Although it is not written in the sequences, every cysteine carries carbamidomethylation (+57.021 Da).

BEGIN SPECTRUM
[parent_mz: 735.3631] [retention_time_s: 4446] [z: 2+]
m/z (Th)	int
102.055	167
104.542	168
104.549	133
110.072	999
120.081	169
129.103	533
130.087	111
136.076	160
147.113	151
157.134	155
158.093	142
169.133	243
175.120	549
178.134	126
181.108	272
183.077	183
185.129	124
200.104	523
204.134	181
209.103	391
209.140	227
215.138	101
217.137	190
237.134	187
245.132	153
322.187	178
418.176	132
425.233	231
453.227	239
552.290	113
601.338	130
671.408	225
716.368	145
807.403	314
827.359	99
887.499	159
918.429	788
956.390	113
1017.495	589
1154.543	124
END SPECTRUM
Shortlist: {"IMAHVSDDANLQR": "99%"}
Elemental formula: C60H100N20O21S | Calculated monoisotopic mass: 1468.7093 Da | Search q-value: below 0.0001 | From protein: DNA polymerase I (polA, A0ABR4REW5) | Position in protein: 720-732 | Taxon: Bordetella bronchiseptica | Stretches of unproven order: I1-M2, S6-D7, A9-Q12
Fragment annotation: 110.072 immonium H, 158.093 y1-17, 175.120 y1, 181.108 internal AH-28, 209.103 internal AH, 209.140 internal HV-28, 217.137 a2, 237.134 internal HV, 245.132 b2, 425.233 a4, 453.227 b4, 552.290 b5, 601.338 y5, 716.368 y6, 918.429 y8, 1017.495 y9, 1154.543 y10

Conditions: Sample source (organism): Bordetella bronchiseptica. Conditions of this sample: material: cells; medium: Stainer-Scholte medium. Peptides were generated by digestion with trypsin. Instrument for these spectra: Q Exactive.